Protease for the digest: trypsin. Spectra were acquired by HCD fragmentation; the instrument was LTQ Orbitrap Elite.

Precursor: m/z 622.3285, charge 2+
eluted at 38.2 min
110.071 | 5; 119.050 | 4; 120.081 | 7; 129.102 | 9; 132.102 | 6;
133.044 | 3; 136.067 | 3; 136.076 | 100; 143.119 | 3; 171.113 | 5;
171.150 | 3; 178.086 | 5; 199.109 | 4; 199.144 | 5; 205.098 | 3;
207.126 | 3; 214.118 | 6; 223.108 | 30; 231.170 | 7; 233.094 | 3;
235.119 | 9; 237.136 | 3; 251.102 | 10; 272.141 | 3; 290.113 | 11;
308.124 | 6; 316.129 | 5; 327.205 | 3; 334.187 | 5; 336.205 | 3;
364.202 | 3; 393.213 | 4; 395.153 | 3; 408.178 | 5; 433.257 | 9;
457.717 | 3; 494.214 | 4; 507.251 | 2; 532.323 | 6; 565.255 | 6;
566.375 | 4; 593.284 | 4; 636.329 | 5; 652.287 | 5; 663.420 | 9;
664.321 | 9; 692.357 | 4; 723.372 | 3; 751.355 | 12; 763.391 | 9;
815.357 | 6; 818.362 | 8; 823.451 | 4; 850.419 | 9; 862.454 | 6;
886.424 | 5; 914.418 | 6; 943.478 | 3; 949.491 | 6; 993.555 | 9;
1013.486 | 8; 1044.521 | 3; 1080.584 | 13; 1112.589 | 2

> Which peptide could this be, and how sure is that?
YSGLC[Carbamidomethyl]PHVVVL
P(correct): 99%

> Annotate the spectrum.
132.102 y1, 231.170 y2, 566.375 y5, 663.420 y6, 823.451 y7, 993.555 y9, 1080.584 y10, 251.102 b2, 308.124 b3, 815.357 b7, 408.178 b7++, 914.418 b8, 457.717 b8++, 1013.486 b9, 507.251 b9++, 233.094 b2-H2O, 290.113 b3-H2O, 223.108 a2, 886.424 a8, 143.119 int(GL-CO), 171.113 int(GL), 171.150 int(VV-CO), 199.144 int(VV), 207.126 int(PH-CO), 235.119 int(PH), 237.136 int(HV), 334.187 int(PHV), 336.205 int(HVV), 395.153 int(C[Carbamidomethyl]PH), 433.257 int(PHVV), 532.323 int(PHVVV), 110.071 imm. H, 133.044 imm. C(cam), 136.076 imm. Y

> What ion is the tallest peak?
The ion imm. Y accounts for m/z 136.076: the immonium ion of tyrosine.

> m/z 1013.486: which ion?
At m/z 1013.486 the ion is b9, which denotes the first 9 residues (YSGLCPHVV), charge 1+.

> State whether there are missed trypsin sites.
No site was missed.